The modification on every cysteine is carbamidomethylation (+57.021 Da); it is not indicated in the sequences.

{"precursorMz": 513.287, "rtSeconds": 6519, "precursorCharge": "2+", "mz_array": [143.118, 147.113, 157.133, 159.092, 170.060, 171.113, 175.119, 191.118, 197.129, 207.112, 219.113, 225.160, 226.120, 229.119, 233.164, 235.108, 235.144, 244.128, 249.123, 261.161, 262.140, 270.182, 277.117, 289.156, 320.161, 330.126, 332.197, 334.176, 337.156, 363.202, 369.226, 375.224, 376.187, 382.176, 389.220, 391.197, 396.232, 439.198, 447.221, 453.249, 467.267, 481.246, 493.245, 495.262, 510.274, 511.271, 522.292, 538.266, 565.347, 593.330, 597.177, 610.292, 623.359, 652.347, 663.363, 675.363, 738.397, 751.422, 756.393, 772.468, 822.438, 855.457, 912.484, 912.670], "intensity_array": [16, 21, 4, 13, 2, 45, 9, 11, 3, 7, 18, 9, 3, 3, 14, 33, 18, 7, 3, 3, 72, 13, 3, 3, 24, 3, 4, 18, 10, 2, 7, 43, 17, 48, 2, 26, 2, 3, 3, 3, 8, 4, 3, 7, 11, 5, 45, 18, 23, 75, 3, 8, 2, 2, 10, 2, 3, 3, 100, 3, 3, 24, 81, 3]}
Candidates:
1. LGVYAFIDK (confidence 0.99)
Calculated monoisotopic mass: 1024.5593 Da
Bond coverage: 8 of 8
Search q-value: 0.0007
Observed mass: 1024.559 Da
Order not shown by the fragments: none
Fragment matches:
  143.118 a2
  147.113 y1
  171.113 b2
  191.118 internal AF-CO
  207.112 internal YA-CO
  219.113 internal AF
  229.119 internal ID
  233.164 internal FI-CO
  235.108 internal YA
  244.128 y2-H2O
  261.161 internal FI
  262.140 y2
  270.182 b3
  320.161 internal GVY
  332.197 internal AFI
  334.176 internal VYA
  375.224 y3
  376.187 internal FID
  382.176 internal YAF
  391.197 internal GVYA
  447.221 internal AFID
  481.246 internal VYAF
  495.262 internal YAFI
  522.292 y4
  593.330 y5
  756.393 y6
  855.457 y7
  912.484 y8

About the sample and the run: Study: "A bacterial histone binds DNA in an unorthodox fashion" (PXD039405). The sample: organism: Bdellovibrio bacteriovorus; material: cells; extract: whole cell extract; method: Q Exactive, HCD, 120 min gradient. Proteins were subjected to digestion with trypsin. MS2 fragmentation method: HCD.